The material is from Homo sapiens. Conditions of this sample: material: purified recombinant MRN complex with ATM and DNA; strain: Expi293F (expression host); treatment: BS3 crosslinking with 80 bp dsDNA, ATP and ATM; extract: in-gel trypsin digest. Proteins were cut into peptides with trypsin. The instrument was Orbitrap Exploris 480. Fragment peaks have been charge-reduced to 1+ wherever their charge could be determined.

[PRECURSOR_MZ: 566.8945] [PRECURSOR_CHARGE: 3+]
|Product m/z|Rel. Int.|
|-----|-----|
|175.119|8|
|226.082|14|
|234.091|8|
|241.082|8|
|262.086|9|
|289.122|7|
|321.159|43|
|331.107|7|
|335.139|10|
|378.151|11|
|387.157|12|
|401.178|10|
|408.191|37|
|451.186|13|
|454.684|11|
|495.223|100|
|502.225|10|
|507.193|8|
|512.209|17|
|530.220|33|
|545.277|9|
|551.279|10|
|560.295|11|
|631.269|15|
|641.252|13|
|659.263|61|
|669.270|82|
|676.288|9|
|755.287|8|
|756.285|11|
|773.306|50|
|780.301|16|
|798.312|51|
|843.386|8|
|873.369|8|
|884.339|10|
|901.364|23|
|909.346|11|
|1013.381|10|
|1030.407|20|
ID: ERDEENQEM(+57.02)SSC(+57.02)K
Confidence: tentative, 60%
Lower-ranked matches: ERDEENQEMSSC(+57.02)K(+57.02), doubtful, 15%
Same sequence; the site is what is uncertain.
Neutral mass: 1697.662 Da
Marked peaks for the leading candidate: {"335.139": "y5++", "378.151": "b6-H2O++", "387.157": "b6++", "401.178": "b3", "451.186": "b7++", "454.684": "y7-H2O++", "502.225": "a4", "507.193": "b8-NH3++", "512.209": "b4-H2O", "530.220": "b4", "631.269": "a5", "641.252": "b5-H2O", "659.263": "b5", "669.270": "y5", "756.285": "b6-NH3", "773.306": "b6", "780.301": "y6-H2O", "798.312": "y6", "873.369": "a7", "884.339": "b7-NH3", "901.364": "b7", "909.346": "y7-NH3", "1013.381": "b8-NH3", "1030.407": "b8"}